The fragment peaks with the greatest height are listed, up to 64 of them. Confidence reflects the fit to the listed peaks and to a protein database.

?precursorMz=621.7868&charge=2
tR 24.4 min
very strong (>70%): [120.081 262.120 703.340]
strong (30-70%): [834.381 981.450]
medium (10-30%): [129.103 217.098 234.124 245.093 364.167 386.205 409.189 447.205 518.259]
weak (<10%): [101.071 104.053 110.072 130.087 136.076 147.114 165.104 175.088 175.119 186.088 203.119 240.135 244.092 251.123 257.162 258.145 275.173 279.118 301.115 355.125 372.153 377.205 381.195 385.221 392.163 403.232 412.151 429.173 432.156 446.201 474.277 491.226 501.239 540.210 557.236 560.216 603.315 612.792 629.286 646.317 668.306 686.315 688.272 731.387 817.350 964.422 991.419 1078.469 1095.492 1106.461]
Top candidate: FNFMGQDQQK
Confidence: firm
Next best: none
Modifications: none
Chemical formula: C54H79N15O17S
Monoisotopic mass: 1241.5499 Da
Order not shown by the fragments: none
Fragment assignments: 147.114 y1, 275.173 y2, 403.232 y3, 518.259 y4, 646.317 y5, 703.340 y6, 834.381 y7, 981.450 y8, 491.226 y8^2+, 1095.492 y9, 262.120 b2, 409.189 b3, 129.103 y1-H2O, 130.087 y1-NH3, 257.162 y2-H2O, 258.145 y2-NH3, 385.221 y3-H2O, 386.205 y3-NH3, 629.286 y5-NH3, 686.315 y6-NH3, 817.350 y7-NH3, 964.422 y8-NH3, 1078.469 y9-NH3, 245.093 b2-NH3, 392.163 b3-NH3, 234.124 a2, 381.195 a3, 186.088 int GQ, 244.092 int QD, 251.123 int FM-CO, 279.118 int FM, 301.115 int GQD, 372.153 int QDQ, 429.173 int GQDQ, 432.156 int MGQD, 101.071 imm. Q, 104.053 imm. M, 120.081 imm. F

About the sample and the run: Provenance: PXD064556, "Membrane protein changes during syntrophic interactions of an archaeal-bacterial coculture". Species listed for the study: Nitratidesulfovibrio vulgaris str. Hildenborough and Methanococcus maripaludis S2. Conditions of this sample: material: whole cells; medium: CCMA medium, anaerobic, 37 °C; time: stationary phase. The digesting enzyme was trypsin. Acquisition details: instrument Orbitrap Exploris 480, fragmentation HCD.